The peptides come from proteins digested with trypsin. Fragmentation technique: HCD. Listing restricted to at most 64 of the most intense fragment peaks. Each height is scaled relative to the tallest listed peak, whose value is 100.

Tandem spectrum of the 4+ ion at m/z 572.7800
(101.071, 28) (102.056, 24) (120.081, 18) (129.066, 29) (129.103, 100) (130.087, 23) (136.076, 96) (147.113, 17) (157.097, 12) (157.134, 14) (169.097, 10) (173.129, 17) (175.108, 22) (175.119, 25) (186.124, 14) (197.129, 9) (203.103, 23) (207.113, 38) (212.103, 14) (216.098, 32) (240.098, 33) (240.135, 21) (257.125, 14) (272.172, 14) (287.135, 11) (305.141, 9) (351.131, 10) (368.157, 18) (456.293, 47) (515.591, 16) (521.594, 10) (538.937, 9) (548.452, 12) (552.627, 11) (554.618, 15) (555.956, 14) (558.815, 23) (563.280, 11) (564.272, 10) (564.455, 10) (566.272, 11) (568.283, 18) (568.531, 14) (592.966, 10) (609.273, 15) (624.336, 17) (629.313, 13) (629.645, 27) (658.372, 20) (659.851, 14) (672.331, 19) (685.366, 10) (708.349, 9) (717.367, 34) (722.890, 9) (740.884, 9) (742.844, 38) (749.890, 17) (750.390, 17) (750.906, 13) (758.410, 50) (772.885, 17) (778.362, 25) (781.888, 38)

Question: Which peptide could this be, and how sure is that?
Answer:
  QQQQNVEDAMKEM[+15.9949]QKPLAR - 0.85

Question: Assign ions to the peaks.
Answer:
175.119,y1
456.293,y4
558.815,y9^2+
624.336,y10^2+
659.851,y11^2+
717.367,y12^2+
781.888,y13^2+
521.594,y13^3+
554.618,y14^3+
257.125,b2
685.366,y12-CH4SO^2+
749.890,y13-CH4SO^2+
772.885,y13-H2O^2+
240.098,b2-NH3
368.157,b3-NH3
609.273,b5-H2O
708.349,b6-H2O
101.071,a1
568.283,precursor-H2O^4+
568.531,precursor-NH3^4+
102.056,imm. E
750.390,y13-CH4SO^2+ iso1